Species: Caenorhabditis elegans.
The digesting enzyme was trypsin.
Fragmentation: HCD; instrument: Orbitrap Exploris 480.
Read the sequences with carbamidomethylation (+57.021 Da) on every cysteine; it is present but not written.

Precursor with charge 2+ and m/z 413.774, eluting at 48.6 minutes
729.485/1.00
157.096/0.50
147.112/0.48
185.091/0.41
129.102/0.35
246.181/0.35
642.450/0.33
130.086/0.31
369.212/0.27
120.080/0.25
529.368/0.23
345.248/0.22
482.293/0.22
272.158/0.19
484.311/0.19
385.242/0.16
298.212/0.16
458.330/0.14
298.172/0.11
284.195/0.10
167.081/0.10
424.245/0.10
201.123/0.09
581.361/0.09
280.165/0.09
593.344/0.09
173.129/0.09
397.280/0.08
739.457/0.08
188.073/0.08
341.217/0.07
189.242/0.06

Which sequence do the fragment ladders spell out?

The neutral mass is 825.533 Da for the 2+ precursor at m/z 413.774.

y ladder, read from the C-terminal end, beginning with water plus a proton (19.018):
y1 147.112: +128.094 = K
y2 246.181: +99.069 = V
y3 345.248: +99.067 = V
y4 458.330: +113.082 = L/I
y5 529.368: +71.038 = A
y6 642.450: +113.082 = L/I
y7 729.485: +87.035 = S
MH+ - last y ion: 97.06 = P

Starting from a proton (1.007), the b series reads from the N-terminus:
b2 185.091: +184.084 = maybe P + S; order not shown
b3 298.172: +113.081 = L/I
b4 369.212: +71.040 = A
b5 482.293: +113.081 = L/I
b6 581.361: +99.068 = V
From: last b ion; to: whole peptide (MH+ - H2O); difference: 227.17 = maybe K + V; order not shown

matched_peptide = PSIAIVVK; calculated_mass = 825.532 Da. Telling L from I takes more than these masses.

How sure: 0.99
Marked peaks: 147.112 y1 +K, 246.181 y2 +V, 345.248 y3 +V, 458.330 y4 +I, 529.368 y5 +A, 642.450 y6 +I, 729.485 y7 +S, 185.091 b2 +PS, 298.172 b3 +I, 369.212 b4 +A, 482.293 b5 +I, 581.361 b6 +V, 129.102 y1-H2O, 130.086 y1-NH3, 167.081 b2-H2O, 280.165 b3-H2O, 157.096 a2, 341.217 a4, 173.129 internal SI-CO, 201.123 internal SI, 272.158 internal SIA, 284.195 internal AIV, 298.212 internal IAI, 385.242 internal SIAI, 397.280 internal IAIV